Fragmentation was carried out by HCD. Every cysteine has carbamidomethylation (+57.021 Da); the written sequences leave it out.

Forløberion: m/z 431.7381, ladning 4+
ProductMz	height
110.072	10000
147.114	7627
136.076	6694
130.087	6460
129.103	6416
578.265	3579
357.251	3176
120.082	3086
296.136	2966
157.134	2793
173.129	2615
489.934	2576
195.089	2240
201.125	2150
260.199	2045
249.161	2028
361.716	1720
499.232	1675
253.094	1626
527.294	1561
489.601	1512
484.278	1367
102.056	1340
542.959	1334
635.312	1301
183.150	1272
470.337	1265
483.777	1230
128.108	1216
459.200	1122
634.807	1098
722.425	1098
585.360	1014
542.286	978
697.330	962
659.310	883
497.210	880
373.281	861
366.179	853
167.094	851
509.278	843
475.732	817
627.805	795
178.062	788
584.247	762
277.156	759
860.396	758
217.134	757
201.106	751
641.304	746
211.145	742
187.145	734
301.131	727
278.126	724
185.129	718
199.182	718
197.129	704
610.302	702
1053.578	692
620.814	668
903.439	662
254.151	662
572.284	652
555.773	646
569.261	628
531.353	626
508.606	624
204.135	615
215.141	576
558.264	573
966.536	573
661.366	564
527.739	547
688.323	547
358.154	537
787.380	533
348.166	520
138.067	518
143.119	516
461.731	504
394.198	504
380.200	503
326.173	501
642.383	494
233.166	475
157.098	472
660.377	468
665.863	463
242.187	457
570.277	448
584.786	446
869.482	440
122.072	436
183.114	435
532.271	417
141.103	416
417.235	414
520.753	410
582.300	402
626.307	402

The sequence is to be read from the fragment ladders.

Neutral mass 1722.923 Da (precursor m/z 431.7381, 4+).

y ladder as read from the C-terminus, with water plus a proton (19.018) as the base:
y1 147.114: +128.096 = K
y2 260.199: +113.085 = L/I
y3 357.251: +97.052 = P
y4 470.337: +113.086 = L/I
y5 585.360: +115.023 = D
y6 722.425: +137.065 = H
y7 869.482: +147.057 = F
y8 966.536: +97.054 = P
y9 1053.578: +87.042 = S
Gap between the last y ion and the whole peptide (MH+): 670.35 = a gap, not read here

From the N-terminus, the b series, with one proton (1.007) as its origin:
b2 201.125: +200.118 = a mass that would fit L/I + S, or T + V
b? 558.264: +357.139 = a gap, not read here

Given the precursor mass, the b ion at 558.264 and the y ion at 1053.578 break bonds that are 113.10 apart: L/I

These steps get as far as [gap 200.118][gap 357.139]LSPFHDLPLK, leaving the gaps open. Each L may be isoleucine.

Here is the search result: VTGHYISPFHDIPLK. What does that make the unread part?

VT weighs 200.116, for the gap of 200.118.
GHY weighs 357.144, for the gap of 357.139.
The whole peptide comes to 1722.909 Da, against 1722.923 measured.

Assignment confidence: 0.99
Ions assigned: immonium H = 110.072; y1 = 147.114; immonium Y = 136.076; y1-17 = 130.087; y1-18 = 129.103; y3 = 357.251; immonium F = 120.082; internal TGH = 296.136; a2 = 173.129; y12^3+ isotope = 489.934; internal GH = 195.089; b2 = 201.125; y2 = 260.199; internal YI-28 = 249.161; y6^2+ = 361.716; internal HD = 253.094; y9^2+ = 527.294; y12^3+ = 489.601; y8^2+ isotope = 484.278; internal IP-28 = 183.150; y4 = 470.337; y8^2+ = 483.777; internal TGHY = 459.200; y6 = 722.425; y5 = 585.360; y14^3+ = 542.286; internal HDI = 366.179; internal GH-28 = 167.094; b11^2+ = 627.805; internal YI = 277.156; internal IP = 211.145; internal HY = 301.131; internal TGH-18 = 278.126; internal PFHDI = 610.302; y9 = 1053.578; y13^3+ = 508.606; b5 = 558.264; y8 = 966.536; internal GHY = 358.154; internal DIP = 326.173; y2-18 = 242.187; y7 = 869.482; b2-18 = 183.114